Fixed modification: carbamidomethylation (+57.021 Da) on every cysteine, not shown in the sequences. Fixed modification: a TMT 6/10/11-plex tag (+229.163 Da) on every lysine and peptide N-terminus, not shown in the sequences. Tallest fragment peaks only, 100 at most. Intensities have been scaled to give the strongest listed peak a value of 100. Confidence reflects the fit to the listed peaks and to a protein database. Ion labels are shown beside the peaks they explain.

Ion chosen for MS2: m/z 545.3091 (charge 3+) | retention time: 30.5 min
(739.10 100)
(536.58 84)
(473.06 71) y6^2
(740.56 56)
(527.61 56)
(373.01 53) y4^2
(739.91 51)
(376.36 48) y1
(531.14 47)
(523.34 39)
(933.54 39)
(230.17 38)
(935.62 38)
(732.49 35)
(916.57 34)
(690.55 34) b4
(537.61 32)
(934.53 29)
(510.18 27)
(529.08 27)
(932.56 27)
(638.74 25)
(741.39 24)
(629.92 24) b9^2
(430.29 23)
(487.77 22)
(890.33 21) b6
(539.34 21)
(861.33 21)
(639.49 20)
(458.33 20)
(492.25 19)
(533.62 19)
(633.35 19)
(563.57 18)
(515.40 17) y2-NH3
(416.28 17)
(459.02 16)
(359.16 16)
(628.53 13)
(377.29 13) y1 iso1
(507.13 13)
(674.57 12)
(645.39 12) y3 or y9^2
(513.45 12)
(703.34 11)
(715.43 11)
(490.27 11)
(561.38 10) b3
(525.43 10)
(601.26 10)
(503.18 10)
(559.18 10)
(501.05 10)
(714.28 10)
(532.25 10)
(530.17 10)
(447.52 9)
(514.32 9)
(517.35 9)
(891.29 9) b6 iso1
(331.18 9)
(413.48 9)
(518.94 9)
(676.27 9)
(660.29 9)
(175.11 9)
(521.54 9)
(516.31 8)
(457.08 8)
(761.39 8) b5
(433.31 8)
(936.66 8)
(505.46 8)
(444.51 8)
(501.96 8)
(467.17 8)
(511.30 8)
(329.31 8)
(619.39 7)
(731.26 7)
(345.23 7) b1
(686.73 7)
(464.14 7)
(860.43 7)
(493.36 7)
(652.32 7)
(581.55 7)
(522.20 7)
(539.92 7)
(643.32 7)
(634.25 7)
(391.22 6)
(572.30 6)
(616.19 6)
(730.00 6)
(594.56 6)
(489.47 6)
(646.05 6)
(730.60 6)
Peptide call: DSEEAEVIRK
Posterior probability: 0.99
Other possibilities: none
Molecular formula: C64[13C]8H122N16[15N]2O24
Calculated mass: 1632.9088 Da
Bonds covered: 6 of 9
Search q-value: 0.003
Protein match: Poly [ADP-ribose] polymerase 1 (Parp1, P11103)
Location: 806-815
Taxon: Mus musculus
Observed mass: 1632.905 Da
Order not shown by the fragments: S2-E3, V7-R9

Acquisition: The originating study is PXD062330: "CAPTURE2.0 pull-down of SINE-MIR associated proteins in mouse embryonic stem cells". The sample under study is from Mus musculus. CAPTURE2.0 biotin pull-down eluates digested on S-Trap micro columns, TMTsixplex labelled and pooled; nanoLC on ACQUITY BEH C18 column coupled to Orbitrap Eclipse Tribrid, LC-MS/MS. Sample conditions: strain: embryonic stem cells; material: cells; extract: CAPTURE2.0 biotin pull-down (biotinylated dCas9 with MIR-targeting sgRNAs). Enzymatic digestion was performed using trypsin. These are CID spectra acquired on Orbitrap Eclipse. Low-resolution MS/MS; allow 0.5 m/z on fragment masses.